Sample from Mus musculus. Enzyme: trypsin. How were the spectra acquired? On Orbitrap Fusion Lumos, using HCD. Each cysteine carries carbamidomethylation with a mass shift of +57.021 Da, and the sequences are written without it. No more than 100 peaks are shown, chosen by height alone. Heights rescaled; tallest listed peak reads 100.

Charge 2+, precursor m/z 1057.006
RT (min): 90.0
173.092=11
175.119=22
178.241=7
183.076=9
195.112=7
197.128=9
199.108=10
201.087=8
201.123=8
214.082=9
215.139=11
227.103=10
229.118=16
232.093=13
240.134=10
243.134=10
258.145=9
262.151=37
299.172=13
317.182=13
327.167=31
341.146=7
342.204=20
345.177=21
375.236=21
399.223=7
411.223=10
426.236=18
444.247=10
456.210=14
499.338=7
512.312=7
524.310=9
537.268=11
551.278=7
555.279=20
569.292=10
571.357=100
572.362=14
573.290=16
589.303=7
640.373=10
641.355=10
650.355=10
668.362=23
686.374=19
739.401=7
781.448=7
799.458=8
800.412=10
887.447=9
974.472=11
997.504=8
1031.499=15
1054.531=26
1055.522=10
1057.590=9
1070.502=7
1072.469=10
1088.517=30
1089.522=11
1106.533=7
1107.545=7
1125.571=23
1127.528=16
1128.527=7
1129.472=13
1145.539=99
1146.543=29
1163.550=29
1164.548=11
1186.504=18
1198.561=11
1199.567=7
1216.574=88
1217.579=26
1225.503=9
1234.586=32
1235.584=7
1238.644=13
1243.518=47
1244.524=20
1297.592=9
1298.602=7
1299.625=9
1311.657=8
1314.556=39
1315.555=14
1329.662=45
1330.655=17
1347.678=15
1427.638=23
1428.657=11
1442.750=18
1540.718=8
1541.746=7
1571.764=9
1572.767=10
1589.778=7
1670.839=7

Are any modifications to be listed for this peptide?
Yes, modified as follows: phosphorylation on S16.

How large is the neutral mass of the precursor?
2111.997 Da, from (m/z − 1.00728) × 2.

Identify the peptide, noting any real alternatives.
SGSIVELLAGGGSSCS[Phospho]PVLSR
How sure: 98%

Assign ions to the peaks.
175.119 -> y1, 197.128 -> int. PV, 201.123 -> int. SI, 214.082 -> b3-H2O, 215.139 -> int. EL-CO, 229.118 -> int. VE, 232.093 -> b3, 240.134 -> int. GSI-H2O, 243.134 -> int. EL, 258.145 -> int. GSI, 262.151 -> y2, 299.172 -> int. LAGG, 317.182 -> a4, 327.167 -> b4-H2O, 342.204 -> int. IVE, 345.177 -> b4, 375.236 -> y3, 426.236 -> b5-H2O, 444.247 -> b5, 555.279 -> b6-H2O, 571.357 -> y5, 572.362 -> y5 isotope, 573.290 -> b6, 640.373 -> y6-H3PO4, 668.362 -> b7-H2O, 686.374 -> b7, 781.448 -> b8-H2O, 799.458 -> b8, 800.412 -> y7-H3PO4, 887.447 -> y8-H3PO4, 974.472 -> y9-H3PO4, 1031.499 -> y10-H3PO4, 1088.517 -> y11-H3PO4, 1089.522 -> y11-H3PO4 isotope, 1129.472 -> y10, 1145.539 -> y12-H3PO4, 1146.543 -> y12-H3PO4 isotope, 1186.504 -> y11, 1216.574 -> y13-H3PO4, 1217.579 -> y13-H3PO4 isotope, 1225.503 -> y12-H2O, 1243.518 -> y12, 1244.524 -> y12 isotope, 1314.556 -> y13, 1315.555 -> y13 isotope, 1329.662 -> y14-H3PO4, 1330.655 -> y14-H3PO4 isotope, 1427.638 -> y14, 1442.750 -> y15-H3PO4, 1540.718 -> y15

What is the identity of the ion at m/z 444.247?
m/z 444.247 represents b5, namely the first 5 residues (SGSIV), charge 1+.